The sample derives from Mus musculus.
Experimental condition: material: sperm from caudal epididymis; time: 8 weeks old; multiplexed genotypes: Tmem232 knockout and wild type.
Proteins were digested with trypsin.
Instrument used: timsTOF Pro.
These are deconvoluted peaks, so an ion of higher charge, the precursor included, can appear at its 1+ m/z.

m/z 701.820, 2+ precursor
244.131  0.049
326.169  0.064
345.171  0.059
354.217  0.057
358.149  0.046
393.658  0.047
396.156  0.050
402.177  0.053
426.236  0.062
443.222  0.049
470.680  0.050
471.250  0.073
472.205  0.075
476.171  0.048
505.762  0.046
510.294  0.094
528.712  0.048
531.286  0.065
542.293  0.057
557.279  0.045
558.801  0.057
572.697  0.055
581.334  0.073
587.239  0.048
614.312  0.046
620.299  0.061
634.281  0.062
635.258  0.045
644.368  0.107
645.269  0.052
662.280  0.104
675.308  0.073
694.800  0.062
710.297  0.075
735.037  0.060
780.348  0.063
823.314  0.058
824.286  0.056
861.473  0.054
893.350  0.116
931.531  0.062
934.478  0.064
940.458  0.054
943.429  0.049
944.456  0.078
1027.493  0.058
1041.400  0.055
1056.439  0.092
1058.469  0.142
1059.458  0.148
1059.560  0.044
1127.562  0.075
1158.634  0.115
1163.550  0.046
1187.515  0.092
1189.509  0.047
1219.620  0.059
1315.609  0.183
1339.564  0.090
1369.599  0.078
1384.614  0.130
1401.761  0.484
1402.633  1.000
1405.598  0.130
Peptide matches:
* SKEDAMC[Carbamidomethyl]AYISK | 99%
Modifications: carbamidomethylation on C7 | Molecular formula: C58H95N15O21S2 | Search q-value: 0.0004 | Precursor neutral mass: 1401.625 Da | Cleavage: one end was not made by the enzyme | Residues the ladder does not order: A5-M6, I10-K12
Assignments: 345.171 b3, 510.294 y4, 528.712 b9^2, 581.334 y5, 662.280 b6, 893.350 b8, 943.429 y8, 1058.469 y9, 1187.515 y10, 1315.609 y11, 1402.633 parent